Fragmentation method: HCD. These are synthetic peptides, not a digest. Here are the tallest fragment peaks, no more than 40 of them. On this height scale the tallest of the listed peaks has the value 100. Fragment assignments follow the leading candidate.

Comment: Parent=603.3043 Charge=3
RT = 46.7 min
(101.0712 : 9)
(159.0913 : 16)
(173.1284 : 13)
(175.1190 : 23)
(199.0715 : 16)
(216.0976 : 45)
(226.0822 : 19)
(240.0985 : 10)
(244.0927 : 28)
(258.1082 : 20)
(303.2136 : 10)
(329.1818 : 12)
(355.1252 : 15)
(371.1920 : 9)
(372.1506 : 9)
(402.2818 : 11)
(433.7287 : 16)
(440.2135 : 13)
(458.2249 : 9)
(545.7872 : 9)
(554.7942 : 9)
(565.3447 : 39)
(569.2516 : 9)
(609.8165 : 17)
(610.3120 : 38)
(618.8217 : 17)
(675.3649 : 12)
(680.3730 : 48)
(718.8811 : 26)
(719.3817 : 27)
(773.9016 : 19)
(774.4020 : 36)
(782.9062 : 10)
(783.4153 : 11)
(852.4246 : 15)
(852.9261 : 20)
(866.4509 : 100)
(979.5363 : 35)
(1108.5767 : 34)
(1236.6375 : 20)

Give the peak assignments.
175.1190 = y1+ | 303.2136 = y2+ | 402.2818 = y3+ | 565.3447 = y4+ | 680.3730 = y5+ | 866.4509 = y6+ | 433.7287 = y6++ | 979.5363 = y7+ | 1108.5767 = y8+ | 554.7942 = y8++ | 1236.6375 = y9+ | 618.8217 = y9++ | 675.3649 = y10++ | 718.8811 = y11++ | 782.9062 = y12++ | 244.0927 = b2+ | 372.1506 = b3+ | 545.7872 = y8-H2O++ | 609.8165 = y9-H2O++ | 610.3120 = y9-NH3++ | 773.9016 = y12-H2O++ | 774.4020 = y12-NH3++ | 226.0822 = b2-H2O+ | 355.1252 = b3-NH3+ | 216.0976 = a2+ | 240.0985 = internal-EQ-H2O | 258.1082 = internal-EQ | 329.1818 = internal-QSL | 371.1920 = internal-LQE | 458.2249 = internal-EQSL | 101.0712 = immonium Q | 159.0913 = immonium W | 719.3817 = y11++ iso1

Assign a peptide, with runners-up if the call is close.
{"NEQSLQEIWDYVKR": "high"}

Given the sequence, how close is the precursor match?
Error in ppm: +0.6 (calculated m/z 603.3040).

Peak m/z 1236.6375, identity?
The ion observed at m/z 1236.6375 is y9+. It represents the last 9 residues (QEIWDYVKR), charge 1+.

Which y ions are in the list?
y1, y2, y3, y4, y5, y6, y7, y8, y9, y10, y11 and y12.